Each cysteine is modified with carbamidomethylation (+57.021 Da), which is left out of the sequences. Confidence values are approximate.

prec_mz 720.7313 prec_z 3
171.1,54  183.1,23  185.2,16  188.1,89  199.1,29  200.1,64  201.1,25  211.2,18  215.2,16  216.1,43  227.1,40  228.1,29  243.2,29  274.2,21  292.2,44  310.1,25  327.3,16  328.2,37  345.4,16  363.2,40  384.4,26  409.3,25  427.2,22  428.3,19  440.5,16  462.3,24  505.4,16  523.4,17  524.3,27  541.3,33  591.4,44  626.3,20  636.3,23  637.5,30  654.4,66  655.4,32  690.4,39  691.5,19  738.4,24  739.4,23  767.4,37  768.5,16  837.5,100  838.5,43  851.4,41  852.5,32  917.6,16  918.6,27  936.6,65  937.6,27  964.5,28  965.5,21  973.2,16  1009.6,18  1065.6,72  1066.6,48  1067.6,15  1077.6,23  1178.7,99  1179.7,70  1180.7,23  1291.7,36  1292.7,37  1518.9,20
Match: NTPETVNLIIEVFVEVAHK(+8.01) - 98%
Mods: a heavy SILAC label on K19
Elemental formula: C92[13C]6H158N22[15N]2O30
Monoisotopic mass: 2159.1718 Da
Matched intensity: 56%
Cleavages seen: 12 of 18
Source protein: Exportin-4 (XPO4, Q9C0E2)
Location: 847-865
Neutral mass: 2159.172 Da
Order not fixed by the main ion series: N1-T2, P3-V6, N7-L8, H18-K19
Peaks accounted for: 188.1 [a2], 199.1 [b2-NH3], 216.1 [b2], 274.2 [y2-H2O], 292.2 [y2], 363.2 [y3], 462.3 [y4], 524.3 [y9-H2O²⁺], 591.4 [y5], 637.5 [y11-H2O²⁺], 690.4 [y6], 691.5 [y6+i], 738.4 [b7-H2O], 837.5 [y7], 838.5 [y7+i], 851.4 [b8-H2O], 918.6 [y8-H2O], 936.6 [y8], 937.6 [y8+i], 973.2 [y17²⁺], 1065.6 [y9], 1066.6 [y9+i], 1077.6 [b10-H2O], 1178.7 [y10], 1179.7 [y10+i], 1291.7 [y11], 1292.7 [y11+i], 1518.9 [y13]

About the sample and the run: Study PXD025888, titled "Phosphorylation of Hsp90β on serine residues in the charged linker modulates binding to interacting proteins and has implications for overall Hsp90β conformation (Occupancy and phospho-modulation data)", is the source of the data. The sample is from Homo sapiens. Acquisition instrument: Orbitrap Fusion. Fragment m/z values are accurate only to about 0.5.